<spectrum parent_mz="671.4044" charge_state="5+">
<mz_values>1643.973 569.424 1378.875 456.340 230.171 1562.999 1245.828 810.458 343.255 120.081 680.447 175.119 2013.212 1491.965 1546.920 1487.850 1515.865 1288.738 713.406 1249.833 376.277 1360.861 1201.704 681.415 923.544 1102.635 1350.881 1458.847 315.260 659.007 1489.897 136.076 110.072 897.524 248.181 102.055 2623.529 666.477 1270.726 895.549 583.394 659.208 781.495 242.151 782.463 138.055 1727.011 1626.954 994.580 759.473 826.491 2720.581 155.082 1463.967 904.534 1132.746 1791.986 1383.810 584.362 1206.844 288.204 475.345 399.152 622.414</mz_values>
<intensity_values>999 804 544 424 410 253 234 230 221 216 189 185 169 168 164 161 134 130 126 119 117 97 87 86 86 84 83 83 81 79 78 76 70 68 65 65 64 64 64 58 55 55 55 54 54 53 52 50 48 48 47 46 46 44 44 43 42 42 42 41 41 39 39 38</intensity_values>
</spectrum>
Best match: (+229.16)-IILPPEK(+229.16)ELAM(+15.99)PGEDLK(+229.16)FNLILR (confidence 99%)
Modified residues: a TMT 6/10/11-plex tag on the N-terminus, a TMT 6/10/11-plex tag on K7, oxidation on M11 and a TMT 6/10/11-plex tag on K17
Molecular formula: C147[13C]12H265N32[15N]3O40S
Calculated mass: 3351.9812 Da
Error: +1.3 ppm
Bonds covered: 16 of 22
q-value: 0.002
From protein: Elongation factor Tu, mitochondrial (TUFM, P49411)
Residues: 392-414
Taxon: Homo sapiens
Neutral mass: 3351.986 Da
Order taken from the database: P5-K7, K17-I21
Fragment annotation: 102.055 (E immonium) | 120.081 (F immonium) | 155.082 (int PG) | 175.119 (y1) | 230.171 (tag ion) | 288.204 (y2) | 315.260 (a1) | 343.255 (b1) | 399.152 (int PGED) | 456.340 (b2) | 569.424 (b3) | 584.362 (int PEK(+229.16)) | 666.477 (b4) | 681.415 (int PPEK(+229.16)) | 713.406 (int PEK(+229.16)E) | 810.458 (int PPEK(+229.16)E) | 826.491 (int PEK(+229.16)EL) | 897.524 (int PEK(+229.16)ELA) | 923.544 (b13-H2O++) | 1132.746 (y7) | 1245.828 (y8) | 1249.833 (b7) | 1350.881 (a8) | 1360.861 (y9) | 1378.875 (b8) | 1463.967 (a9) | 1489.897 (y10) | 1491.965 (b9) | 1546.920 (y11) | 1562.999 (b10) | 1626.954 (y12-NH3) | 1643.973 (y12) | 1727.011 (y13-CH4SO) | 2623.529 (y19-CH4SO) | 2720.581 (y20-CH4SO)

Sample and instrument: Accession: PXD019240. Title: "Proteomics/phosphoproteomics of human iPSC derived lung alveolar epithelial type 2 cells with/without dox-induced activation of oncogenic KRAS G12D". Species sampled: Homo sapiens. Experimental condition: strain: iPSC line with NKX2-1 GFP and SFTPC tdTomato reporters; material: iPSC-derived alveolar epithelial type 2 cells; genotype: doxycycline-inducible KRAS G12D in AAVS1; extract: whole proteome; tmt mix: doxycycline vs vehicle. The enzyme used for digestion was trypsin. The spectra were recorded on Q Exactive HF-X. Processing: isotope clusters collapsed and converted to charge 1; other peaks left as measured.